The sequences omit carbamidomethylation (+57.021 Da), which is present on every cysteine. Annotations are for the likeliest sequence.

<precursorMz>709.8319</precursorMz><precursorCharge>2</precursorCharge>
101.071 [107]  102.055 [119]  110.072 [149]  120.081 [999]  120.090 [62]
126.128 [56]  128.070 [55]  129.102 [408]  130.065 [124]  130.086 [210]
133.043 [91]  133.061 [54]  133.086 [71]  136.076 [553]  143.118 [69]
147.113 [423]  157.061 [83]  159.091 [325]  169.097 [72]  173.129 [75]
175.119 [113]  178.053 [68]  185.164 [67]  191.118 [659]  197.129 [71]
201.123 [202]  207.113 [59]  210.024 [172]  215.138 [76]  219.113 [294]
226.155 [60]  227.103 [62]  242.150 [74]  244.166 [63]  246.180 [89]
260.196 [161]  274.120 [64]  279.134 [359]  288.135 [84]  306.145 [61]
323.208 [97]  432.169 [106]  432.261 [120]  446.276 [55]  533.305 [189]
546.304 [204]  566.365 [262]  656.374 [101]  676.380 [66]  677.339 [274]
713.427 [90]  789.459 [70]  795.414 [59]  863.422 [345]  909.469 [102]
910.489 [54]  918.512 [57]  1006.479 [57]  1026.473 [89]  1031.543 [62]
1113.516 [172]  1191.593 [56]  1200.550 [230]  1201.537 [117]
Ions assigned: 147.113: y1, 246.180: y2, 432.261: y3, 546.304: y4, 677.339: y5, 863.422: y6, 1113.516: y8, 1200.550: y9, 219.113: b2, 306.145: b3, 129.102: y1-H2O, 130.086: y1-NH3, 288.135: b3-H2O, 191.118: a2, 432.169: int. WMN, 120.081: imm. F, 136.076: imm. Y, 159.091: imm. W
Possible peptides: {"AFSSYWMNWVK": "99%"}
PTMs: none | Monoisotopic mass: 1417.6489 Da | Matched intensity: 56% | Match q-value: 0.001 | Neutral mass: 1417.649 Da

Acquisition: Biological source: Mus musculus. The sample: material: testis; genotype: wild type; treatment: anti-DNALI1 immunoprecipitation; extract: anti-DNALI1 immunoprecipitate; method: Orbitrap Fusion HCD DDA. Protease for the digest: trypsin. Where isotope peaks gave a fragment's charge, it was converted to its singly charged m/z.